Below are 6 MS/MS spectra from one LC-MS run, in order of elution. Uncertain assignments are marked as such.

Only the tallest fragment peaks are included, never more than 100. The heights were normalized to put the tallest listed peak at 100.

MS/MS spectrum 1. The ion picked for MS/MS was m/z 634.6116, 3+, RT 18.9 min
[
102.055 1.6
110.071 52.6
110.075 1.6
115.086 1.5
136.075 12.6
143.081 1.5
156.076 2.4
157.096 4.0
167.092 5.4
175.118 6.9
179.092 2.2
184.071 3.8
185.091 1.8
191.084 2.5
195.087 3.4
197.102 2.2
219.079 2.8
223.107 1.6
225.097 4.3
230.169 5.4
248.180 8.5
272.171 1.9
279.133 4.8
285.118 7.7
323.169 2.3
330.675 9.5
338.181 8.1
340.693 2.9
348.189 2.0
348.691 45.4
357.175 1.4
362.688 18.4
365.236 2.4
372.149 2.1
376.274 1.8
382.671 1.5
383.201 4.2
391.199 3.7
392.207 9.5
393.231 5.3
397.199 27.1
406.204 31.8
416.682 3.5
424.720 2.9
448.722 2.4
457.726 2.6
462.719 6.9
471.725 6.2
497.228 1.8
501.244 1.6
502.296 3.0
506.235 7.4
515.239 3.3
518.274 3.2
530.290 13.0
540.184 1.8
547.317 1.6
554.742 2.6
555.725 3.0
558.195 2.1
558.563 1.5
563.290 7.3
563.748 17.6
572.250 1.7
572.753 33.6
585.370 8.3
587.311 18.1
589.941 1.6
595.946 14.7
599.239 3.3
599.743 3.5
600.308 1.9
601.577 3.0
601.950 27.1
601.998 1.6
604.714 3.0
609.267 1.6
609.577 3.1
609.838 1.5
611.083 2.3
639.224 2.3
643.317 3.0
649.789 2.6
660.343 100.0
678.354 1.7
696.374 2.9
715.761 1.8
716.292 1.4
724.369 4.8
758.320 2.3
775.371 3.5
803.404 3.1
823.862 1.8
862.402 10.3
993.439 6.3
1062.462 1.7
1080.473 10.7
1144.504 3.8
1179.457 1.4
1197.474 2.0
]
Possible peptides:
1) [+229.1629]-YHGHSMSDPGVS[+79.9663]YR, probability 99%
Molecular formula: C76[13C]4H118N22[15N]O27PS
Monoisotopic mass: 1900.8130 Da
Precursor neutral mass: 1900.813 Da
Interpreted peaks:
y6-H3PO4	660.343
imm. H	110.071
b8 2+	572.753
b5 2+	406.204
b5-H2O 2+	397.199
prec-H3PO4 3+	601.950
b4 2+	362.688
b3	587.311
b8-H2O 2+	563.748
b2	530.290
imm. Y	136.075
y10-H3PO4	1080.473
y8-H3PO4	862.402
y6-H3PO4 2+	330.675
y2	338.181
b7-H2O 2+	506.235
y5-H3PO4	563.290
y1	175.118
b6-H2O 2+	462.719
y9-H3PO4	993.439
b6 2+	471.725
intact tag	230.169
internal HG-CO	167.092
b1	393.231
b4	724.369
internal HS	225.097
internal GV	157.096
b8	1144.504
y7-H3PO4	775.371
internal HG	195.087
b7 2+	515.239
a2	502.296
a4	696.374
internal SM	219.079
b10 2+	649.789
internal SM-CO	191.084
a1	365.236
y6	758.320
internal HS-CO	197.102
y9-H3PO4 2+	497.228
y11-H3PO4 2+	609.267

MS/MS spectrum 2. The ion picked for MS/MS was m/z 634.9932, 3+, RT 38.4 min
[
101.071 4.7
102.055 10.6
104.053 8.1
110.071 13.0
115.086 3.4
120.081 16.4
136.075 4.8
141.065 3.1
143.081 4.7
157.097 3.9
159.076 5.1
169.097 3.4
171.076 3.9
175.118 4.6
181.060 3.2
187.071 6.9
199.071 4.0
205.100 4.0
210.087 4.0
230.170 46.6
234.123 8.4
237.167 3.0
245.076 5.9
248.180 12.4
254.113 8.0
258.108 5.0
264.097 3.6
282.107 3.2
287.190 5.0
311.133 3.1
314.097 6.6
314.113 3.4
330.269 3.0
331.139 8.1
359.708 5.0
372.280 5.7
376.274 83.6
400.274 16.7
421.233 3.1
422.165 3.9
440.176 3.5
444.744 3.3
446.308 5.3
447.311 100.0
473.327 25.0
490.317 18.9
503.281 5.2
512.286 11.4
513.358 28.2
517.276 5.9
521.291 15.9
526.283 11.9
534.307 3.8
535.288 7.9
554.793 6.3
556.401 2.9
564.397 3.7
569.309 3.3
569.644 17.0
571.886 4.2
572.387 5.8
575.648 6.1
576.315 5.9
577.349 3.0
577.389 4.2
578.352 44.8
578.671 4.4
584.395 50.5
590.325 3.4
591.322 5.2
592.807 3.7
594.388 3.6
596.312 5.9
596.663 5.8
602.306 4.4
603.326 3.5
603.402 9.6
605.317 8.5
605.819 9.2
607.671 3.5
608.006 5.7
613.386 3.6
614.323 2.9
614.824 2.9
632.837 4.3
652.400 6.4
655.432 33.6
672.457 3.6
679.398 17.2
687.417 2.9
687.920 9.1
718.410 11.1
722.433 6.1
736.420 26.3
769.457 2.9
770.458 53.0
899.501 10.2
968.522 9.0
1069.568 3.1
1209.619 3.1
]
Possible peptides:
1) [+229.1629]-GILAADES[+79.9663]TGTMAK[+229.1629], probability 95%
2) [+229.1629]-GILAADEST[+79.9663]GTMAK[+229.1629], probability 5%
The site of the modification is ambiguous.
Molecular formula: C72[13C]8H138N17[15N]2O29PS
Monoisotopic mass: 1901.9575 Da
Precursor neutral mass: 1901.958 Da
Interpreted peaks for the leading candidate:
y2	447.311
y1	376.274
b6	770.458
b4	584.395
intact tag	230.170
y3	578.352
b5	655.432
b3	513.358
y5	736.420
y4	679.398
b2	400.274
y5-H2O	718.410
imm. E	102.055
b7	899.501
b8-H3PO4	968.522
imm. M	104.053
internal AD	187.071
internal DE	245.076
a2	372.280
internal TG	159.076
internal AAD	258.108
b1	287.190
y5-H2O 2+	359.708
internal AA	143.081
internal AA-CO	115.086
b9-H3PO4	1069.568
internal TG-H2O	141.065
a4	556.401

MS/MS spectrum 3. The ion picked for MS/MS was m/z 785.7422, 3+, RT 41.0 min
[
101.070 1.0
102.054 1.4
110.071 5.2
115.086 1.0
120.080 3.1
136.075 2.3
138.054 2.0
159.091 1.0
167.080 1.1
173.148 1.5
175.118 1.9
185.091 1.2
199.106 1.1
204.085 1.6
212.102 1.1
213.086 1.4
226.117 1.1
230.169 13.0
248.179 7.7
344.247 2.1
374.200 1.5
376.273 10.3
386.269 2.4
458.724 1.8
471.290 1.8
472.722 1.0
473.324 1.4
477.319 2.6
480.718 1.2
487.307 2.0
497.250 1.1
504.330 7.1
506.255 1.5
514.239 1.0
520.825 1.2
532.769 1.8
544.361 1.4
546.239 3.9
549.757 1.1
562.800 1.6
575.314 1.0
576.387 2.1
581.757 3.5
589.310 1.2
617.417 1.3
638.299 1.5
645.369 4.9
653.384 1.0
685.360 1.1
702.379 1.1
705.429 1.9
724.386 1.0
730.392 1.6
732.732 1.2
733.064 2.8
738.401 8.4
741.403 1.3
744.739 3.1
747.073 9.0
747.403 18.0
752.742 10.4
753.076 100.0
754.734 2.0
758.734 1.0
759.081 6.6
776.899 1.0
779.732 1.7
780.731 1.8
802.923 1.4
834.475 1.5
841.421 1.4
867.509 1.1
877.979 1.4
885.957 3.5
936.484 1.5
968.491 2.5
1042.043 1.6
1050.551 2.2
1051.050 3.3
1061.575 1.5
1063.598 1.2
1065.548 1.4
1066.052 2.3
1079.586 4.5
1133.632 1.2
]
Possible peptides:
1) [+229.1629]-RTPS[+79.9663]EADRWLEEVTK[+229.1629], probability 85%
2) [+229.1629]-RT[+79.9663]PSEADRWLEEVTK[+229.1629], probability 15%
The site of the modification is ambiguous.
Molecular formula: C94[13C]8H166N25[15N]2O34P
Monoisotopic mass: 2354.2037 Da
Precursor neutral mass: 2354.205 Da
Interpreted peaks for the leading candidate:
prec-H3PO4 3+	753.076
intact tag	230.169
y1	376.273
y10 2+	738.401
y8 2+	645.369
y13-H3PO4 2+	885.957
y2	477.319
b7-H3PO4	968.491
b1	386.269
y3	576.387
y4	705.429
prec-H2O 3+	779.732
b8-H3PO4 2+	562.800
y14-H3PO4 2+	936.484
y5	834.475
imm. E	102.054
b12-H3PO4 2+	841.421
y11 2+	802.923
y7	1133.632
internal TP	199.106
b11-H3PO4 2+	776.899
b4-H3PO4	653.384
imm. W	159.091

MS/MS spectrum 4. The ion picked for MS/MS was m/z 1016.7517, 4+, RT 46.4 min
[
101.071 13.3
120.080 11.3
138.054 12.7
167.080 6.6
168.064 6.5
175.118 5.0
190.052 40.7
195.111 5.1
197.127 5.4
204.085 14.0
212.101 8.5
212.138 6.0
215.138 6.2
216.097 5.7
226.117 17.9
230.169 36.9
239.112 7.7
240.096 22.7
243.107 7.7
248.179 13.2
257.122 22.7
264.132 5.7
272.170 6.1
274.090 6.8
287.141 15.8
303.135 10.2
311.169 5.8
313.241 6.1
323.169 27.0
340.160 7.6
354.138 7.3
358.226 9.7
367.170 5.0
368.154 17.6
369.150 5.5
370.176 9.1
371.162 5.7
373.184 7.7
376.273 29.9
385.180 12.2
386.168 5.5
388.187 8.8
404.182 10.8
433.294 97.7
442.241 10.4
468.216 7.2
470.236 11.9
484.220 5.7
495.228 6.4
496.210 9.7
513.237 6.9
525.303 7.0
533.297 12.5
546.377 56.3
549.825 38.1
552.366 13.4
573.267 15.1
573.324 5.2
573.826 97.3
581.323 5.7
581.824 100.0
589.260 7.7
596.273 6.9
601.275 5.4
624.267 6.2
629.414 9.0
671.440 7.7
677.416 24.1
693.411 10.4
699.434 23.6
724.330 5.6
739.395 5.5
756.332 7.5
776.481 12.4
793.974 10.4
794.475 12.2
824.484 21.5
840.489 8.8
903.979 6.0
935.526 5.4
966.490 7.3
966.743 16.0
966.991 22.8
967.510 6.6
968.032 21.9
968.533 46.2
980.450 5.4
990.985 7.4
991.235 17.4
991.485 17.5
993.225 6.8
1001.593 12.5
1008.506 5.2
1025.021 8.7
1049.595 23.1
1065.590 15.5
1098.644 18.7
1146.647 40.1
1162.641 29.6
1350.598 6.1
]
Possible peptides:
1) [+42.0106]-MLTNANS[+79.9663]PPK[+229.1629]FPNQQQQQQQQNPPQFM[+15.9949]LGK[+229.1629], probability 80%
2) [+42.0106]-M[+15.9949]LTNANS[+79.9663]PPK[+229.1629]FPNQQQQQQQQNPPQFMLGK[+229.1629], probability 5%
The site of the modification is ambiguous.
Precursor neutral mass: 4062.978 Da
Interpreted peaks for the leading candidate:
y8 2+	581.824
y2	433.294
y3	546.377
y6	968.533
y8-CH4SO 2+	549.825
intact tag	230.169
y1	376.273
y8	1162.641
internal PPQ	323.169
internal PPK[+229.1629]F	699.434
y8-CH4SO	1098.644
b2	287.141
y7	1065.590
b5	573.267
internal PPK[+229.1629]	552.366
imm. Q	101.071
y7 2+	533.297
y7-CH4SO	1001.593
y5-CH4SO	776.481
internal QQQ	385.180
internal PPQF	470.236
imm. F	120.080
y4	693.411
b3-H2O	370.176
y4-CH4SO	629.414
b3	388.187
internal PQF	373.184
internal PNQ	340.160
b7-H3PO4	756.332
internal PNQQ	468.216
internal QQQQ	513.237
internal PNQQQ	596.273
b4-H2O	484.220
internal NQQ	371.162
internal PNQQQQ	724.330

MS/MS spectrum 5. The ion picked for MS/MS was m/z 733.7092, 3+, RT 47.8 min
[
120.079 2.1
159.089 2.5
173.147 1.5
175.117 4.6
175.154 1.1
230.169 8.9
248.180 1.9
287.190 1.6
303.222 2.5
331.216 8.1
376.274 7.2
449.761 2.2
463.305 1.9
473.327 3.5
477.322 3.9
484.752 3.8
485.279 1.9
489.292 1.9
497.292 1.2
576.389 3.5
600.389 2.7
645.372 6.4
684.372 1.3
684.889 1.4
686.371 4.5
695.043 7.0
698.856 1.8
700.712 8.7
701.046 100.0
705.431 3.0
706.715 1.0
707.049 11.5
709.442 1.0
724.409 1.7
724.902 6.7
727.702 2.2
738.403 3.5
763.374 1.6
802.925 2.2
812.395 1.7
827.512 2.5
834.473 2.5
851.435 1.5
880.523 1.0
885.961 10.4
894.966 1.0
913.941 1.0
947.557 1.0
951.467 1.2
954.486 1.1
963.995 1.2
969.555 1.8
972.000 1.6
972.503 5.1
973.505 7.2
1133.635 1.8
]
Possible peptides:
1) [+229.1629]-TPS[+79.9663]EADRWLEEVTK[+229.1629], probability 95%
Molecular formula: C88[13C]8H154N21[15N]2O33P
Monoisotopic mass: 2198.1026 Da
Precursor neutral mass: 2198.106 Da
Interpreted peaks:
prec-H3PO4 3+	701.046
y13-H3PO4 2+	885.961
intact tag	230.169
b1	331.216
y1	376.274
y8 2+	645.372
y2	477.322
b7-H3PO4 2+	484.752
y10 2+	738.403
y3	576.389
y4	705.431
y5	834.473
imm. W	159.089
a1	303.222
prec-H2O 3+	727.702
y11 2+	802.925
y7	1133.635
b10-H3PO4 2+	698.856
b6-H3PO4	812.395
b11-H3PO4 2+	763.374
b3-H3PO4	497.292
y6	947.557

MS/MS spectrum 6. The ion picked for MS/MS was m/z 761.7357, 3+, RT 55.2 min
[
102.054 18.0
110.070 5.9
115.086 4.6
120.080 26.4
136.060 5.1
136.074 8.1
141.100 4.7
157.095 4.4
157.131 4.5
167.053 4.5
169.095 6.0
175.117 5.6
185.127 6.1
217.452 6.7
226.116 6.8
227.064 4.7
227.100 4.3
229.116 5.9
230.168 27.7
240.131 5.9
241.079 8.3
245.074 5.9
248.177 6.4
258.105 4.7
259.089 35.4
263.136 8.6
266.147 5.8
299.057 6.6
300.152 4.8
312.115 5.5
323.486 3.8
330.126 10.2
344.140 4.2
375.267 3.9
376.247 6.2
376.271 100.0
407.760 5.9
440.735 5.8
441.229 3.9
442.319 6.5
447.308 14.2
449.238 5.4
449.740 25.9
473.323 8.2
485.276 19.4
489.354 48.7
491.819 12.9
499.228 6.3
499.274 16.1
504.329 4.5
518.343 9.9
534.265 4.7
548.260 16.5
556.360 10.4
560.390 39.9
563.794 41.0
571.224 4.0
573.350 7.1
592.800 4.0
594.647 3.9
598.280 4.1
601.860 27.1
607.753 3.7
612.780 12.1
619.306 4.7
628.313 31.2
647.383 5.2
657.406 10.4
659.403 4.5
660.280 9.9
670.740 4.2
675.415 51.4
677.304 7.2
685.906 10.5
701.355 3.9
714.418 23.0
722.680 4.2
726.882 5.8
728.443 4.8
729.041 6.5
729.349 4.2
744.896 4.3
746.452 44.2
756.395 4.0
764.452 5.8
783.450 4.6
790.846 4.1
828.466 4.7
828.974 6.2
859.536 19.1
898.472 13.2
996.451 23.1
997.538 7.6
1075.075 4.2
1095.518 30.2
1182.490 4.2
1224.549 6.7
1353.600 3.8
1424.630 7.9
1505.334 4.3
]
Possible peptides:
1) [+229.1629]-VLNTGS[+79.9663]DVEEALADALK[+229.1629], probability 95%
Molecular formula: C90[13C]8H166N21[15N]2O36P
Monoisotopic mass: 2282.1813 Da
Precursor neutral mass: 2282.185 Da
Interpreted peaks:
y1	376.271
y4	675.415
y2	489.354
y5	746.452
y3	560.390
b8	1095.518
intact tag	230.168
b7	996.451
y6	859.536
imm. E	102.054
b7-H3PO4	898.472
b3	556.360
b4	657.406
internal EEA	330.126
b11	1424.630
b8-H3PO4	997.538
b9	1224.549
b2	442.319
internal EEA-H2O	312.115
internal LAD	300.152
y5-H2O	728.443
internal ADA	258.105
b6-H3PO4	783.450
internal DVE	344.140
b10	1353.600

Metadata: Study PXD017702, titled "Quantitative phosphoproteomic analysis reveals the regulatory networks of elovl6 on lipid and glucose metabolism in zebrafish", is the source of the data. The biological source of the sample is Danio rerio. Sample conditions: material: liver; extract: IMAC phosphopeptide enrichment; tmt mix: wild type and elovl6 knockout livers. For digestion, trypsin was used. Instrument: Q Exactive Plus, HCD.